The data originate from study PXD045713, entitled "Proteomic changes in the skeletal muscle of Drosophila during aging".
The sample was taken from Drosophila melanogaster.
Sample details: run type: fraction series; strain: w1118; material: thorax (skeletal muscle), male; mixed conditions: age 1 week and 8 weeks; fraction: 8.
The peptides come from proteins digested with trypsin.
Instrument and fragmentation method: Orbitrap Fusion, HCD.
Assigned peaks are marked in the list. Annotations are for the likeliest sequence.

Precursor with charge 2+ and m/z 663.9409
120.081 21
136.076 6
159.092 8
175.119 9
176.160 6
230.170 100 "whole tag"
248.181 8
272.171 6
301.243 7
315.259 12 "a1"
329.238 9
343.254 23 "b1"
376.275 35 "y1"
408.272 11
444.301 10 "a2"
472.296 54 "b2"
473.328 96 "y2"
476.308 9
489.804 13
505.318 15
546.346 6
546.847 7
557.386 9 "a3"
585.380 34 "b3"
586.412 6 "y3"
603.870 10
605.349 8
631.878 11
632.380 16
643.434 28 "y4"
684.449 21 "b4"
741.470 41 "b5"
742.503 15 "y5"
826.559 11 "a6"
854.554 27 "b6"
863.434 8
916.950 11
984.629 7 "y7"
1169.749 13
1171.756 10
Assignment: [+229.1629]-LEIVGLPK[+229.1629] (0.99)
Modified residues: a TMT 6/10/11-plex tag on the N-terminus and a TMT 6/10/11-plex tag on K8
Monoisotopic mass: 1325.8688 Da
Precursor mass error: -1.2 ppm
Bonds covered: 7 of 7
Source protein: Tyrosine-protein kinase hopscotch (hop, Q24592)
Location: 377-384
Species: Drosophila melanogaster
Precursor neutral mass: 1325.867 Da
Order not shown by the fragments: none